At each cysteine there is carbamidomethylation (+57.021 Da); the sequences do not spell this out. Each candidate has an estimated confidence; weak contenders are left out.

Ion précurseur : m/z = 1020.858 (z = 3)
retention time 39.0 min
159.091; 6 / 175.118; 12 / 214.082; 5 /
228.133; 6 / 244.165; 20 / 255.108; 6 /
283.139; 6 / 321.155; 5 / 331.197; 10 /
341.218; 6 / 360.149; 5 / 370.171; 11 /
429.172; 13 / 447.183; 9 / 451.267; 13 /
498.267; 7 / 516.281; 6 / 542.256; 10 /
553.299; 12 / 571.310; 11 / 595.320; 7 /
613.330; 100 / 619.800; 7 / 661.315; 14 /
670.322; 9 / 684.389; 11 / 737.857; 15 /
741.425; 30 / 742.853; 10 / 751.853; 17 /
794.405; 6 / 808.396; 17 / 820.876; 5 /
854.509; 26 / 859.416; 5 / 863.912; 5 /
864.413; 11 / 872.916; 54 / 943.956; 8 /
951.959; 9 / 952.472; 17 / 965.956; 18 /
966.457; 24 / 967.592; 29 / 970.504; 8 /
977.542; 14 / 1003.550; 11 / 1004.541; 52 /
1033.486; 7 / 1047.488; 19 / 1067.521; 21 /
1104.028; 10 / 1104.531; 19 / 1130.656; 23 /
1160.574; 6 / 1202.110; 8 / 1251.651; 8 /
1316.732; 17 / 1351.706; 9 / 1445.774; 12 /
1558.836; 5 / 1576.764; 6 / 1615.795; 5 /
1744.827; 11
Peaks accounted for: -
Ranking: unidentified

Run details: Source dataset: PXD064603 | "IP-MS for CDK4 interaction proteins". Material from Homo sapiens was analysed. Conditions of this sample: strain: HEK-293T; material: cells; genotype: Flag empty vector; treatment: anti-Flag immunoprecipitation; time: 48 h after transfection; extract: Flag M2-agarose pull-down, SDS-PAGE. The protein sample was treated with trypsin for digestion. Instrument = Orbitrap Fusion Lumos; fragmentation = HCD.